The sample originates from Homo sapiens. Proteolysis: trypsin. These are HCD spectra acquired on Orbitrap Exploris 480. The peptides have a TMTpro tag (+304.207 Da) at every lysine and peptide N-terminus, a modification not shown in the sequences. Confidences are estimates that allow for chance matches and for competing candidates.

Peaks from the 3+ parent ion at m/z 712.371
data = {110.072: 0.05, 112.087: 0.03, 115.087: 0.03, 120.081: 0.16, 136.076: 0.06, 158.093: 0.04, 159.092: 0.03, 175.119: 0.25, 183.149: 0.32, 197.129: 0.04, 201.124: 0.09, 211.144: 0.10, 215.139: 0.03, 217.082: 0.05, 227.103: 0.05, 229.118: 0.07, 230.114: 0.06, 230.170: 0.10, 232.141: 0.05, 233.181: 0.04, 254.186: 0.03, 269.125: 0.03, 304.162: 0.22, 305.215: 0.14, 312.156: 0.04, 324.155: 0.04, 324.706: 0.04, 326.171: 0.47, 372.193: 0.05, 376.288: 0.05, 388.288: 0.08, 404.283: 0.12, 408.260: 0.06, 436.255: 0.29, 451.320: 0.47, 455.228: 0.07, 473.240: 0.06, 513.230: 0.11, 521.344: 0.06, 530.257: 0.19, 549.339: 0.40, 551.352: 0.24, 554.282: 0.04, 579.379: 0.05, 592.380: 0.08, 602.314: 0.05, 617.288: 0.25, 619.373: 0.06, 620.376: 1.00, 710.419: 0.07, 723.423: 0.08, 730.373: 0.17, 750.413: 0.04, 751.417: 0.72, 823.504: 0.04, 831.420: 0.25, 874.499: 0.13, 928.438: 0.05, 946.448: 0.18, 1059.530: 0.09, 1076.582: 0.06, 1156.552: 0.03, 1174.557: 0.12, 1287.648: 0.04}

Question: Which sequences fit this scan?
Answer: MLAMPIDLDTLSPEER
Assignment confidence: 99%

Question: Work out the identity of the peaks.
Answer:
175.12: y1
304.16: y2
530.26: y4
617.29: y5
730.37: y6
831.42: y7
946.45: y8
1059.53: y9
1174.56: y10
1287.65: y11
436.26: b1
549.34: b2
620.38: b3
751.42: b4
1076.58: b7
158.09: y1-NH3
513.23: y4-NH3
928.44: y8-H2O
1156.55: y10-H2O
408.26: a1
521.34: a2
592.38: a3
723.42: a4
183.15: internal PI-CO
197.13: internal TL-H2O
201.12: internal LS
211.14: internal PI
215.14: internal TL
217.08: internal DT
227.10: internal PE
229.12: internal ID
326.17: internal PID
554.28: internal PIDLD
112.09: imm(R-NH3)
305.22: intact tag

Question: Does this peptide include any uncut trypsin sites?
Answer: No.